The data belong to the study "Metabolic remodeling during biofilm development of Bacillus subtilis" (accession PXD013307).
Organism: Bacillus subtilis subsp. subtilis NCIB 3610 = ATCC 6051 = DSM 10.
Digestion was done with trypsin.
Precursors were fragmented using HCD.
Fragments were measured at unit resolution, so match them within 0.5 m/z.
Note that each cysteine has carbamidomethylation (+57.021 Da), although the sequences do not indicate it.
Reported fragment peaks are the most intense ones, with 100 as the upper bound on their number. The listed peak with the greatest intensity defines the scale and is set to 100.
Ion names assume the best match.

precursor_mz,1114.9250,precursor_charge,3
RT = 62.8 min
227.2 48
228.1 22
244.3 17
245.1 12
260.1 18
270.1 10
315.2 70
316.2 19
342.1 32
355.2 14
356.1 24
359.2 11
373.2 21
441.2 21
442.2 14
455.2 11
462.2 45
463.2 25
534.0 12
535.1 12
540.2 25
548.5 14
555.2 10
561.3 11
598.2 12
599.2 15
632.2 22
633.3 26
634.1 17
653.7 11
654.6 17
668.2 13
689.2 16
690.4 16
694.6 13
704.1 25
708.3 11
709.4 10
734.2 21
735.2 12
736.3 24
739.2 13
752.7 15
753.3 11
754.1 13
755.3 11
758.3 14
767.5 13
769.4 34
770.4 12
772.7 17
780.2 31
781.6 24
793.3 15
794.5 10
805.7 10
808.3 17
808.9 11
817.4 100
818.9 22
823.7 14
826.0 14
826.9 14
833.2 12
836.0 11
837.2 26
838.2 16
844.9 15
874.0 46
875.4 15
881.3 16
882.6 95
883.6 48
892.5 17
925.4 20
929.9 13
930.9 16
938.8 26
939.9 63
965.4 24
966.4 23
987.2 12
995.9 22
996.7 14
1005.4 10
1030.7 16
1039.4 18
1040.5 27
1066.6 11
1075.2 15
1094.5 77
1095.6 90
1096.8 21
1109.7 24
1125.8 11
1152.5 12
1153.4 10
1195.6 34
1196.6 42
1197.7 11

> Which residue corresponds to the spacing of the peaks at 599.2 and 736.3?
Gap 137.1: histidine (H), residue mass 137.1.

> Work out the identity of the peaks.
227.2 [b2]; 315.2 [y3]; 356.1 [b3]; 462.2 [y4]; 561.3 [y5]; 599.2 [b5]; 736.3 [b6]; 769.4 [y7]; 770.4 [y7 isotope]; 817.4 [b14^2+]; 882.6 [b15^2+ or y8]; 938.8 [b16^2+]; 965.4 [b8]; 1094.5 [y10]; 1195.6 [y11]

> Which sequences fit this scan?
#1 IIEENHTKPEDVVQMLLSATPDLHAVFPAK, near certain, 99%